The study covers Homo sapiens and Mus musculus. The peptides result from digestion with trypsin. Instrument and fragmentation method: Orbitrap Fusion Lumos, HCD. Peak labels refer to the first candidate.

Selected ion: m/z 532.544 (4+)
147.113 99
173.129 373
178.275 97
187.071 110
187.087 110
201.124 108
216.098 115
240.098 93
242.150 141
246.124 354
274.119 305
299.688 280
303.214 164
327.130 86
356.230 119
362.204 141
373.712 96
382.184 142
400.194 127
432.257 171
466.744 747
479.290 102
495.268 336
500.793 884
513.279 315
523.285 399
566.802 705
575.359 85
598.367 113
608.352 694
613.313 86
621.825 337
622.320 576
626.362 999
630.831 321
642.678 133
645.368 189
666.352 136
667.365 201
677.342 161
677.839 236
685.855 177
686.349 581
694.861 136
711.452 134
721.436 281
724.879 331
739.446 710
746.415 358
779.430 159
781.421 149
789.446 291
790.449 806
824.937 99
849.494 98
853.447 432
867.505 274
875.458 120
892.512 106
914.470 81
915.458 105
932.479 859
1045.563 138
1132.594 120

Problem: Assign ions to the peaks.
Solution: 147.113 [y1], 303.214 [y2], 432.257 [y3], 645.368 [y5], 746.415 [y6], 373.712 [y6++], 875.458 [y7], 932.479 [y8], 466.744 [y8++], 1045.563 [y9], 523.285 [y9++], 1132.594 [y10], 566.802 [y10++], 630.831 [y11++], 694.861 [y12++], 400.194 [b3], 513.279 [b4], 626.362 [b5], 739.446 [b6], 867.505 [b7], 914.470 [y8-H2O], 915.458 [y8-NH3], 621.825 [y11-H2O++], 622.320 [y11-NH3++], 685.855 [y12-H2O++], 686.349 [y12-NH3++], 382.184 [b3-H2O], 495.268 [b4-H2O], 608.352 [b5-H2O], 721.436 [b6-H2O], 849.494 [b7-H2O], 216.098 [a2], 598.367 [a5], 711.452 [a6], 173.129 [int SI-CO], 187.071 [int GE], 201.124 [int SI], 242.150 [int LQ]

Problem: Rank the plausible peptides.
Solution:
1. ENRLLLQQSIGETNVERK (confidence 0.99)

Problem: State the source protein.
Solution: Zinc finger CCHC domain-containing protein 10 (ZCCHC10, Q8TBK6, Homo sapiens), residues 82 to 99.

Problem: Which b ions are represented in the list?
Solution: b3, b4, b5, b6 and b7.

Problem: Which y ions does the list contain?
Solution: y1, y2, y3, y5, y6, y7, y8, y9, y10, y11 and y12.

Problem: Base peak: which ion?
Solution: m/z 626.362 represents b5, namely the first 5 residues (ENRLL), charge 1+.